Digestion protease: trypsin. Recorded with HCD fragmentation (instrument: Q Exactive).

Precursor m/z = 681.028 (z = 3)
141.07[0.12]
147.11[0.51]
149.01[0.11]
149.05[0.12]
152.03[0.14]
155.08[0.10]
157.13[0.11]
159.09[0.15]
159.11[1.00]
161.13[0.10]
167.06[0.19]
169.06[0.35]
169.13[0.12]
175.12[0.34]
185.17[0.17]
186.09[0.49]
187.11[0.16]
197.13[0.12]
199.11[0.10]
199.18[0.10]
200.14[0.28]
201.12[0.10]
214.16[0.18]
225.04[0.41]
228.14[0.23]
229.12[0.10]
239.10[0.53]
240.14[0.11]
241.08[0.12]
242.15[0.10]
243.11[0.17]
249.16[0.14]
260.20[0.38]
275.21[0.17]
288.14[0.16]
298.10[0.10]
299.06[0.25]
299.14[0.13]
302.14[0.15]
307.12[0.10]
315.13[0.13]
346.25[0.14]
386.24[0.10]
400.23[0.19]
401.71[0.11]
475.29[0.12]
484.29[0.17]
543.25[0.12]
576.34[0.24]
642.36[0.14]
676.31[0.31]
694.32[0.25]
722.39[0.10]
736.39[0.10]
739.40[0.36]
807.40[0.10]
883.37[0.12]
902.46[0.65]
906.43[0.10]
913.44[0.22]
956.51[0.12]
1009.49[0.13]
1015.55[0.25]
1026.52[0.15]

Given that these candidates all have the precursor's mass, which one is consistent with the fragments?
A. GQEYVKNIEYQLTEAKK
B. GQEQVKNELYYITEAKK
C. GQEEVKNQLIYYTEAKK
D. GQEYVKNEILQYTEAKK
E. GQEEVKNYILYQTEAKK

C: GQEEVKNQLIYYTEAKK.

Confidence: high
Marked peaks:
147.11 y1
275.21 y2
346.25 y3
475.29 y4
576.34 y5
739.40 y6
902.46 y7
1015.55 y8
186.09 b2
315.13 b3
543.25 b5
913.44 b8
1026.52 b9
169.06 b2-17
298.10 b3-17
1009.49 b9-17
302.14 internal TEA
484.29 internal KNQL